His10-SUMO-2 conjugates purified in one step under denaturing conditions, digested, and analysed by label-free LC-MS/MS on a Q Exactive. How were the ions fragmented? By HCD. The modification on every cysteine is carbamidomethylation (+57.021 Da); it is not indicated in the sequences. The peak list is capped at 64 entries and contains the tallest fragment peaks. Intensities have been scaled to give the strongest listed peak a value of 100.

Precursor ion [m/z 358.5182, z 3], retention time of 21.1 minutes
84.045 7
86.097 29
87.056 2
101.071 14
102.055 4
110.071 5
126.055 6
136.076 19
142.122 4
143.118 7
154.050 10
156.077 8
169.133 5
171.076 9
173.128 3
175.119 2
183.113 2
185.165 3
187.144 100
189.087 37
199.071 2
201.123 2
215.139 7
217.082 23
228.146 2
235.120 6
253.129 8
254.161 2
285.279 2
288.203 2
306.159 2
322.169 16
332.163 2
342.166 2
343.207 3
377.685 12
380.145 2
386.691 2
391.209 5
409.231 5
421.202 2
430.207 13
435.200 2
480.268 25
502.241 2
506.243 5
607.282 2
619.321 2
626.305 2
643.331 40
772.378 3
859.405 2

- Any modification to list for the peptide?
  No reportable modification.

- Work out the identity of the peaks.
  y1 +H at 156.077; y2 +P at 253.129; y3 +R at 409.231; y4 +A at 480.268; y5 +Y at 643.331; y5++ at 322.169; y6 +E at 772.378; y6++ at 386.691; y7 +S at 859.405; y7++ at 430.207; b2 +TL at 215.139; y2-H2O at 235.120; y5-NH3 at 626.305; y6-H2O++ at 377.685; y7-H2O++ at 421.202; a2 at 187.144; int(LS-CO) at 173.128; int(LS-H2O) at 183.113; int(SE-CO) at 189.087; int(SE-H2O) at 199.071; int(LS) at 201.123; int(SE) at 217.082; int(AR) at 228.146; int(RP) at 254.161; int(SEY) at 380.145; int(YAR) at 391.209; Imm-E-H2O at 84.045; Imm-L/I at 86.097; Imm-E at 102.055; Imm-H at 110.071; Imm-Y at 136.076

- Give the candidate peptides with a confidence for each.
  TLSEYARPH
Confidence: 99%